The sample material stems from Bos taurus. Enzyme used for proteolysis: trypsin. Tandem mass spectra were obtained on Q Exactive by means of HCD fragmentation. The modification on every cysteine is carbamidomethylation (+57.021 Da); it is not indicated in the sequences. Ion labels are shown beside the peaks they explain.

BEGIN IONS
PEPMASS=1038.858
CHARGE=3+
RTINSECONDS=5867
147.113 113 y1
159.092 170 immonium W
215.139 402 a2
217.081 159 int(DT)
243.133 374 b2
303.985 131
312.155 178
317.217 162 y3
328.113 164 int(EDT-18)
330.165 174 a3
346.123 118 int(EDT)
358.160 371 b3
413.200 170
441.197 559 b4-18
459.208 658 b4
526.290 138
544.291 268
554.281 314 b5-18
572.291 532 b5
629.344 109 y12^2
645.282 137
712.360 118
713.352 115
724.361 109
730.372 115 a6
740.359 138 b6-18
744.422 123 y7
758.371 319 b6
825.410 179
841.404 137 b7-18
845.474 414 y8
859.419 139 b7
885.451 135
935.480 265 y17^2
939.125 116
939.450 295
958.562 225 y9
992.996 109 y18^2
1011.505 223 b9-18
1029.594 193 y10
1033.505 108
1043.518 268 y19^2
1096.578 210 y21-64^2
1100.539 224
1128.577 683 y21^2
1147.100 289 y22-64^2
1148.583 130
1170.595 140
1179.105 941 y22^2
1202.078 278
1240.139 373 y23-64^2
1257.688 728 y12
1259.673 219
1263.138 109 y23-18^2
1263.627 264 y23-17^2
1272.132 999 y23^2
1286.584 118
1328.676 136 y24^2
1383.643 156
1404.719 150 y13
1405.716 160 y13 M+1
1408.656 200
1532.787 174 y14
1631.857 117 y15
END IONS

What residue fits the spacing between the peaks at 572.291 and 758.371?
It works out to 186.080, which fits tryptophan (W) (residue mass 186.079).

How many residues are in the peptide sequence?
A total of 28 residues.

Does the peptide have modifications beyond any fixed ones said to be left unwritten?
Yes, it carries oxidation on M16.

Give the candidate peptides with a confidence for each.
LEDTLWTGLTDTHVQM[+15.9949]PMAITAENLAVK 0.99